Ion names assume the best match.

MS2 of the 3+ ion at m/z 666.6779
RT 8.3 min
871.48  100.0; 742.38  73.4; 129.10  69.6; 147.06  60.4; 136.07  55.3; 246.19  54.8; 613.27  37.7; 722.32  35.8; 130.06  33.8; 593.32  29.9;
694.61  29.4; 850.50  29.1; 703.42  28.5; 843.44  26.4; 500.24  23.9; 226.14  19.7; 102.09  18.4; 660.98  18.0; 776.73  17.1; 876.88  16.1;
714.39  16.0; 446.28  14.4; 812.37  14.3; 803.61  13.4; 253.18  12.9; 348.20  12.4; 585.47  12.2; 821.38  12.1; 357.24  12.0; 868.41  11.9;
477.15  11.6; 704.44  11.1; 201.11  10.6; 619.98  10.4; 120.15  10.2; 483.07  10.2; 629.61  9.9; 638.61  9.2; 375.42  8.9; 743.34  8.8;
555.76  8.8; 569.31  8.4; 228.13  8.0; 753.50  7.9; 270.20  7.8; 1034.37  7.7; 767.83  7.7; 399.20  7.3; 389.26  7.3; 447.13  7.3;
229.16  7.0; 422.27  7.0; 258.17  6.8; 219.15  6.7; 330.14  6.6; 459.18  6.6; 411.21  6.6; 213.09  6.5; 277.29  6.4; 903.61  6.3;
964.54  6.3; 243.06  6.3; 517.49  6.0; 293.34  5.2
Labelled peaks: 871.48 is b7, 742.38 is b6, 129.10 is y1-H2O, 147.06 is y1, 136.07 is Imm-Y, 246.19 is y2, 613.27 is b5, 722.32 is y6, 593.32 is y5, 850.50 is y7, 703.42 is b11++, 843.44 is a7, 500.24 is b4, 660.98 is prec-H2O+++, 776.73 is b12++, 876.88 is b14++, 714.39 is a6, 446.28 is y4, 812.37 is b13++, 803.61 is b13-H2O++, 253.18 is b2-NH3, 357.24 is y3-H2O, 868.41 is b14-NH3++ or b14-H2O++, 619.98 is y10-H2O++, 120.15 is Imm-F, 483.07 is y8++, 743.34 is b6 isotope, 228.13 is y2-H2O, 270.20 is b2, 1034.37 is b8, 767.83 is b12-H2O++, 399.20 is b3, 964.54 is y8
Peptide matches: {"LRETLEEYNKEFAEVK": 0.99}
Modifications: none; Chemical formula: C89H140N22O30; Calculated monoisotopic mass: 1997.0106 Da; Explained intensity: 73%; Backbone bonds with an ion: 14 of 15; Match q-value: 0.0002

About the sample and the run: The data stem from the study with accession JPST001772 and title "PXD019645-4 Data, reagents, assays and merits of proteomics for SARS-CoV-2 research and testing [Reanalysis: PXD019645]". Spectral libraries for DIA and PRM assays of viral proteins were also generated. Cleaved with trypsin. Instrument of acquisition: Orbitrap Fusion Lumos. Fragment tolerance: 0.5 m/z.